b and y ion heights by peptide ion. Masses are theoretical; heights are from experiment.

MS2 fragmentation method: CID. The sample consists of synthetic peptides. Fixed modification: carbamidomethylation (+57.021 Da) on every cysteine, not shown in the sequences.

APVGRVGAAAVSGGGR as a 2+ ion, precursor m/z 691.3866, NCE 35
232.1404 10 y2
268.1656 80 b3
289.1619 20 y3
325.1870 50 b4
337.6826 20 y8^2
346.1833 80 y4
354.7112 40 b8^2
373.2012 50 y9^2
390.2298 60 b9^2
401.7119 20 y10^2
425.7483 30 b10^2
433.2154 220 y5
451.2462 30 y11^2
475.2825 40 b11^2
481.2881 300 b5
518.7985 40 b12^2
529.2967 110 y12^2
532.2838 160 y6
547.3093 20 b13^2
557.8074 210 y13^2
575.8200 20 b14^2
580.3566 90 b6
603.3209 260 y7
604.3307 110 b15^2
607.3416 150 y14^2
637.3780 400 b7
655.8680 290 y15^2
674.3580 999 y8
708.4152 110 b8
745.3951 170 y9
779.4523 180 b9
802.4166 929 y10
850.4894 300 b10
901.4850 969 y11
949.5578 470 b11
1036.5898 150 b12
1057.5861 20 y12
1093.6113 150 b13
1114.6075 20 y13
1150.6327 80 b14
1207.6542 290 b15
1213.6760 10 y14

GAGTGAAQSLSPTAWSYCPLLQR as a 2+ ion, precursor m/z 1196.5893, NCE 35
416.2616 20 y3
486.2307 10 b7
614.2892 30 b8
626.3984 240 y5
701.3213 20 b9
786.4291 290 y6
814.4053 60 b10
901.4374 100 b11
949.4924 140 y7
953.9777 20 y16^2
989.4962 40 y17^2
1036.5244 490 y8
1053.5255 30 y19^2
1099.5378 30 b13
1104.0493 10 y20^2
1132.5601 130 y21^2
1168.0786 10 y22^2
1170.5750 100 b14
1222.6038 350 y9
1293.6409 130 y10
1356.6543 120 b15
1394.6885 30 y11
1443.6863 40 b16
1491.7413 999 y12
1578.7733 759 y13
1606.7496 80 b17
1691.8574 120 y14
1766.7803 90 b18
1778.8894 210 y15
1906.9480 70 y16
1976.9171 30 b20
1977.9851 60 y17

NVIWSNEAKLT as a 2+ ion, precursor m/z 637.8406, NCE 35
214.1186 136 b2
233.1496 123 y2
327.2027 296 b3
361.2445 111 y3
432.2816 62 y4
513.2820 197 b4
521.7695 765 b9^2
531.2849 136 y9^2
561.3243 37 y5
578.3115 999 b10^2
580.8192 12 y10^2
600.3140 62 b5
675.3672 74 y6
714.3569 25 b6
762.3992 247 y7
843.3995 62 b7
914.4366 271 b8
948.4785 579 y8
1042.5316 789 b9
1061.5626 456 y9
1155.6157 173 b10

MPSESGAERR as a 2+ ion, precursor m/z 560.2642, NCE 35
175.1190 270 y1
229.1005 40 b2
294.6642 20 y5^2
316.1326 80 b3
331.2201 519 y2
338.1803 320 y6^2
402.7016 270 y7^2
445.1751 400 b4
446.2176 999 y8^2
460.2627 80 y3
473.2084 160 b9^2
494.7440 839 y9^2
531.2997 150 y4
532.2072 230 b5
588.3212 140 y5
589.2286 100 b6
660.2657 50 b7
675.3533 519 y6
789.3083 300 b8
804.3959 100 y7
891.4279 80 y8
945.4095 549 b9
988.4807 70 y9

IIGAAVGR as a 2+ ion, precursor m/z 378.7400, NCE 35
227.1754 320 b2
232.1404 20 y2
284.1969 20 b3
322.1979 30 y7^2
331.2088 50 y3
355.2340 50 b4
402.2459 80 y4
426.2711 30 b5
473.2831 20 y5
525.3395 10 b6
530.3045 999 y6
643.3886 40 y7

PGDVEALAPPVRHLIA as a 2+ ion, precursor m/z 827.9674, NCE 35
270.1085 40 b3
369.1768 40 b4
451.7822 30 y8^2
453.2820 20 y4
498.2195 50 b5
569.2566 30 b6
609.3831 70 y5
670.3595 80 b13^2
682.3406 100 b7
708.4515 30 y6
726.9016 529 b14^2
750.9303 10 y14^2
753.3777 300 b8
779.4410 20 y15^2
783.4435 769 b15^2
805.5043 70 y7
902.5571 999 y8
973.5942 190 y9
1046.5516 30 b11
1086.6782 80 y10
1202.6528 30 b12

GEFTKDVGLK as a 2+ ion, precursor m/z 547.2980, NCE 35
187.0713 40 b2
260.1969 20 y2
317.2183 70 y3
334.1397 30 b3
380.7318 30 y7^2
416.2867 899 y4
417.7032 150 b8^2
435.1874 80 b4
454.2660 999 y8^2
518.7873 30 y9^2
531.3137 170 y5
563.2824 40 b5
659.4086 180 y6
678.3093 739 b6
760.4564 290 y7
777.3777 60 b7
834.3992 40 b8
907.5247 180 y8
947.4833 170 b9

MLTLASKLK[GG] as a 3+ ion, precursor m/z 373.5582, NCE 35
187.6235 340 y2^2
245.1318 280 b2
251.6710 30 y3^2
261.1557 360 y1
295.1870 190 y4^2
330.7056 160 y5^2
346.1795 200 b3
373.2175 20 b7^2
387.2476 80 y6^2
429.7595 150 b8^2
437.7715 699 y7^2
459.2636 60 b4
494.3135 949 y8^2
502.3347 999 y3
530.3007 50 b5
589.3668 230 y4
617.3327 20 b6
660.4039 519 y5
745.4277 10 b7
773.4880 80 y6